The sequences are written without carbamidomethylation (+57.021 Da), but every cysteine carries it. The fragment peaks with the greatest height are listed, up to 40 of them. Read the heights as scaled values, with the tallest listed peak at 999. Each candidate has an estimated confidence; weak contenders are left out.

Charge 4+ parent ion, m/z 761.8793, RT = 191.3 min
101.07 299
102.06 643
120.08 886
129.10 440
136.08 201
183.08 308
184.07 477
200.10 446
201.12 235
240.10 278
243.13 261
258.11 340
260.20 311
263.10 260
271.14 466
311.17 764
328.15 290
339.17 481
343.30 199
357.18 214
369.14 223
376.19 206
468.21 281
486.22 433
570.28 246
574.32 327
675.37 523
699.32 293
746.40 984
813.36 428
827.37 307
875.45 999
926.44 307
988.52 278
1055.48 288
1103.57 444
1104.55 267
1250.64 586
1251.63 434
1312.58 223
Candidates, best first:
1. EAGVEPTELEEQVAQALFDLEATNAELK (prob. 99%)
Modified residues: none; Monoisotopic mass: 3043.4874 Da; Cleavages seen: 14 of 27; Organism: Chlorella vulgaris; Measured neutral mass: 3043.488 Da; Order not shown by the fragments: E1-G3, P6-E8, E11-Q12, V13-L17, F18-D19, N24-E26, L27-K28
Fragment assignments: y8 at 875.45, y7 at 746.40, imm(F) at 120.08, a1 at 102.06, y11 at 1250.64, y6 at 675.37, b4-H2O at 339.17, internal AQA at 271.14, internal AQ at 200.10, y1-H2O at 129.10, b5 at 486.22, b8 at 813.36, b3 at 258.11, y5 at 574.32, y2 at 260.20, b2-H2O at 183.08, b9 at 926.44, imm(Q) at 101.07, internal PTELEE at 699.32, internal EPT at 328.15, b10 at 1055.48, b5-H2O at 468.21, b3-H2O at 240.10, y9 at 988.52, internal EL at 243.13, internal FD at 263.10, internal PTELE at 570.28, b12 at 1312.58, b4 at 357.18, internal LFD at 376.19

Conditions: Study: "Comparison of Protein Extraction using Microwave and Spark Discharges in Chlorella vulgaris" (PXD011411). Species: Chlorella vulgaris. Experimental condition: material: whole cells; treatment: spark discharge; extract: pellet; time: directly processed. enzyme=trypsin. Precursors were fragmented using HCD; instrument: Q Exactive.